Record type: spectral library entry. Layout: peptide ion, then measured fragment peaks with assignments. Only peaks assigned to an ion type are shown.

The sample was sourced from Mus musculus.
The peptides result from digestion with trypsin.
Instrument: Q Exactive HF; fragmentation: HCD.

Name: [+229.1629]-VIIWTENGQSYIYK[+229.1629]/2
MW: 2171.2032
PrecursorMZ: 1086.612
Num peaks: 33
136.0756 5 imm Y
159.0917 7 imm W
230.1703 100 intact tag
231.0977 1 internal TE
251.1026 1 internal SY
288.1341 1 internal WT
300.1304 2 internal NGQ
300.1703 2 internal IW
301.2433 38 a1
329.2379 77 b1
364.1866 2 internal SYI
376.2751 32 y1
414.3273 13 a2
442.3224 83 b2
527.4116 9 a3
539.3391 33 y2
555.4069 45 b3
652.4232 12 y3
713.4932 6 a4
741.4858 11 b4
815.4875 7 y4
824.5244 2 b5-18
842.5336 7 b5
902.5187 9 y5
953.5674 1 b6-18
971.5758 5 b6
1030.5774 2 y6
1142.6407 2 b8
1201.6421 3 y8
1270.6997 3 b9
1330.6801 2 y9
1431.7307 4 y10
1617.8109 4 y11
Estimated probability: 99%

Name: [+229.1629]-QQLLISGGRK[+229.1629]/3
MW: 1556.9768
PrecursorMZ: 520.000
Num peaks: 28
199.1803 4 internal LL-28
214.1551 5 internal QL-28
227.1753 5 internal LL
230.1702 100 intact tag
242.1497 6 internal QL
330.2331 12 a1
355.2335 5 internal QLL
358.2284 23 b1
376.2750 26 y1
458.2920 5 a2
486.2871 57 b2
571.3759 8 a3
572.3715 5 y3-17
599.3712 47 b3
629.3931 12 y4-17
646.4189 4 y4
684.4611 3 a4
712.4553 31 b4
715.4424 4 y5-18
716.4248 32 y5-17
733.4514 13 y5
825.5377 5 b5
829.5085 12 y6-17
846.5347 9 y6
942.5950 7 y7-17
959.6191 12 y7
1072.7040 6 y8
1200.7596 5 y9
Estimated probability: 99%

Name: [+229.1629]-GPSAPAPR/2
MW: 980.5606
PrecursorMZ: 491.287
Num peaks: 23
158.0923 23 y1-17
169.0973 7 internal AP
175.1189 33 y1
230.1702 80 intact tag
255.1449 100 y2-17
259.1967 10 a1
272.1714 18 y2
287.1913 18 b1
326.1826 3 y3-17
423.2345 16 y4-17
440.2613 16 y4
443.2807 7 a3
453.2646 4 b3-18
471.2763 23 b3
494.2718 3 y5-17
511.2983 8 y5
514.3184 31 a4
524.3026 3 b4-18
542.3132 85 b4
639.3665 10 b5
682.4084 27 a6
695.3851 14 y7
710.4031 25 b6
Estimated probability: 99%

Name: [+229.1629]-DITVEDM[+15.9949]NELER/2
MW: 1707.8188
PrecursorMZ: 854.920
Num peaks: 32
158.0925 11 y1-17
175.1191 82 y1
230.1704 42 intact tag
243.1341 6 internal EL
244.0929 5 internal NE
287.1360 3 y2-17
304.1613 10 y2
345.1967 100 b1
417.2454 17 y3
430.2858 24 a2
458.2812 30 b2
541.3182 13 b3-18
559.3294 45 b3
630.4031 7 a4
640.3864 3 b4-18
643.3047 5 y5-17
658.3970 27 b4
660.3315 10 y5
743.3693 63 y6-64
787.4384 23 b5
822.9168 16 precursor-64^2
858.3937 22 y7-64
874.4720 6 a6
884.4576 4 b6-18
902.4681 32 b6
985.5049 7 b7-64
987.4392 6 y8-64
1086.5056 11 y9-64
1099.5459 3 b8-64
1187.5518 13 y10-64
1228.5890 6 b9-64
1300.6381 22 y11-64
Estimated probability: 99%